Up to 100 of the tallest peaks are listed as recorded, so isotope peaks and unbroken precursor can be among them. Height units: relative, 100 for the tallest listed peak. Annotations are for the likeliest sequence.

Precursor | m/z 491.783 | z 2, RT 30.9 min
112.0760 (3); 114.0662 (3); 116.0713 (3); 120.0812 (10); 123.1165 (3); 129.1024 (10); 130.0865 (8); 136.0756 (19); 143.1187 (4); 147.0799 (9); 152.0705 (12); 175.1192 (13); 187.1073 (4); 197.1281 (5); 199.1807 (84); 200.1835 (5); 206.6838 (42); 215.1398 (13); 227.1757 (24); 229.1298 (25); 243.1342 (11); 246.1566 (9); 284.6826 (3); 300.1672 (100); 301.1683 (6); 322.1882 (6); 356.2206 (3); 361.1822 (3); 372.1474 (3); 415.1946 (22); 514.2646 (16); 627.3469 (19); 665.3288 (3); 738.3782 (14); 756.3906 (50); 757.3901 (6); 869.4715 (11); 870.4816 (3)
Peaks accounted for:
y4	514.2646
y5	627.3469
y6	756.3906
y7	869.4715
b2	227.1757
b3	356.2206
y1-H2O	129.1024
y1-NH3	130.0865
y2-NH3	187.1073
y6-H2O	738.3782
a2	199.1807
int LE-CO	215.1398
int LE	243.1342
imm F	120.0812
imm Y	136.0756
a2 M+1	200.1835
y6 M+1	757.3901
y7 M+1	870.4816
Plausible peptides: {"ILELFYGK": "high"}
Modifications: none | Share of listed intensity explained: 53% | Backbone bonds with an ion: 4 of 7 | From protein: Uncharacterized protein (PF1310, Q8U1B1) | Organism: Pyrococcus furiosus | Stretches of unproven order: F5-K8

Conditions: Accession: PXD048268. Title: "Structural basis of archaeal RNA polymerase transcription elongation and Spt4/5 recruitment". Sample organism: Pyrococcus furiosus. The sample: material: His-tag affinity eluate from cell lysate; genotype: His-tagged rpoD (RNA polymerase subunit D); treatment: pulldown bait: His-tagged RNA polymerase; time: 12 hours growth; medium: half-strength SME with yeast extract, peptone, pyruvate; setting: 95 °C, anaerobic. The protease here was trypsin. Instrument for these spectra: Q Exactive HF.